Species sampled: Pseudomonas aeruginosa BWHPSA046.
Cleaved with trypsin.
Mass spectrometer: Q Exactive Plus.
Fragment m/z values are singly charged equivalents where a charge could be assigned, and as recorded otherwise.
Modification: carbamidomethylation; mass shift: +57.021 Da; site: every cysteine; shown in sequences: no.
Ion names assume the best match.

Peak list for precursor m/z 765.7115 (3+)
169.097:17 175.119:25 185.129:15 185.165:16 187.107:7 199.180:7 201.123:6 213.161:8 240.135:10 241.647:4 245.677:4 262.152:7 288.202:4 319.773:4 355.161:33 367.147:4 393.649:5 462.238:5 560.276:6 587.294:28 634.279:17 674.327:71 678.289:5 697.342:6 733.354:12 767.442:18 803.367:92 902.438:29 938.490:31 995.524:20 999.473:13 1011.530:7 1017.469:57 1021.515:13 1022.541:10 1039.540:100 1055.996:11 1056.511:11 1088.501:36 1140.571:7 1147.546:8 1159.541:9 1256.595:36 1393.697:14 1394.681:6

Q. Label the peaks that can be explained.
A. y1 (175.119), y4 (587.294), y5 (674.327), y6 (803.367), y7 (902.438), y8 (1017.469), y9 (1088.501), y10 (1159.541), y11 (1256.595), y17++ (999.473), y18++ (1055.996), b2 (185.129), b8 (938.490), b9 (1039.540), b13 (1393.697), int. PA (169.097), int. PAA (240.135), int. PAAD (355.161)

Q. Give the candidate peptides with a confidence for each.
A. ALLERPEETPAADVESPWER
Probability: 99%
Other possibilities: none

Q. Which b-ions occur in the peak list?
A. b2, b8, b9 and b13.

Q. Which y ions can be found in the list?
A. y1, y4, y5, y6, y7, y8, y9, y10, y11, y17 and y18.

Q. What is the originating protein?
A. HTH-type transcriptional repressor YcgE (ycgE, A0A0D6IN13), residues 75 to 94; number of other genes with the same peptide: 5.